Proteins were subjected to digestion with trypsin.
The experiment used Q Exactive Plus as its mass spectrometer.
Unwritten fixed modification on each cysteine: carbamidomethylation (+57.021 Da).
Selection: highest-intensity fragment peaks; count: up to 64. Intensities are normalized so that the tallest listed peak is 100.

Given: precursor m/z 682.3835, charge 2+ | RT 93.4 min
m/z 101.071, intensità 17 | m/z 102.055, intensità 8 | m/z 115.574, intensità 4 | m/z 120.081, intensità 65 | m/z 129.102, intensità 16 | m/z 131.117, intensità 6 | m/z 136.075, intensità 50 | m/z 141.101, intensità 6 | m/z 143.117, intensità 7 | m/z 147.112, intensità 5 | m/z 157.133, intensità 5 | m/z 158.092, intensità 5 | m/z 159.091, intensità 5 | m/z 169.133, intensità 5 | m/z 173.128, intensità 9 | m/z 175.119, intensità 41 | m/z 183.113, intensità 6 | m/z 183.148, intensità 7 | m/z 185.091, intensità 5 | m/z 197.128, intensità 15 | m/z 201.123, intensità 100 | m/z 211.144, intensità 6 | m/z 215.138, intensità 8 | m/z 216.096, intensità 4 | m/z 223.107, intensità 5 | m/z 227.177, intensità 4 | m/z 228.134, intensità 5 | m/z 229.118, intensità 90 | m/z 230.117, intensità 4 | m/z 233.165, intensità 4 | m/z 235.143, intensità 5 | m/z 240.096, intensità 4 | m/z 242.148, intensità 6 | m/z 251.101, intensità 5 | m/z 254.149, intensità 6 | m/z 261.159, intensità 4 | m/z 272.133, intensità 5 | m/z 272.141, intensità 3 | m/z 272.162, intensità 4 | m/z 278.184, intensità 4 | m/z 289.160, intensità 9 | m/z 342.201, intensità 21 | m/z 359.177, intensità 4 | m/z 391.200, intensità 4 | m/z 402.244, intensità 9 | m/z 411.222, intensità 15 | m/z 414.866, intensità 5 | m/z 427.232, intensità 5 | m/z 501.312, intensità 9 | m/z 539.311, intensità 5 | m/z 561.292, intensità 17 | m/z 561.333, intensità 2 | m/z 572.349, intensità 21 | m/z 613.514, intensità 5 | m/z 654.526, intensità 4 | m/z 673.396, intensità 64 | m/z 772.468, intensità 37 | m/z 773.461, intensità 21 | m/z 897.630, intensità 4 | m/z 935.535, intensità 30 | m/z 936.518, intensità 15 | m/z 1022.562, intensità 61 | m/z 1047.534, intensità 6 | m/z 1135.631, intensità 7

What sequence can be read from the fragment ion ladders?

For precursor m/z 682.3835 and charge 2+: neutral mass 1362.752 Da.

y series, read from the C-terminus, starting from water plus a proton (19.018):
y1 175.119: +156.101 = R
y2 289.160: +114.041 = N
y3 402.244: +113.084 = L/I
y4 501.312: +99.068 = V
y5 572.349: +71.037 = A
y6 673.396: +101.047 = T
y7 772.468: +99.072 = V
y8 935.535: +163.067 = Y
y9 1022.562: +87.027 = S
What is left from the last y ion to MH+: 341.20 = a gap that this step does not resolve

b ladder, starting at 1.007 for a proton, read from the N-terminus:
b2 229.118: +228.111 = a gap that fits D + L/I, or E + V, or M + P (order open)
b3 342.201: +113.083 = L/I

Sequence with mass gaps: <228.111>LSYVTAVLNR. Each L may be isoleucine.

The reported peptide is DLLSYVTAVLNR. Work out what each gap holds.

Gap 228.111 -> DL (228.111)
Its calculated mass is 1362.751 Da, and the precursor gives 1362.752.

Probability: 99%
Peak identities:
136.08  imm(Y)
158.09  y1-NH3
175.12  y1
201.12  a2
223.11  internal SY-CO
227.18  internal LL
228.13  internal LN
229.12  b2
251.10  internal SY
254.15  internal VTA-H2O
272.13  y2-NH3
272.16  internal VTA
289.16  y2
342.20  b3
402.24  y3
411.22  b4-H2O
501.31  y4
572.35  y5
673.40  y6
772.47  y7
935.54  y8
1022.56  y9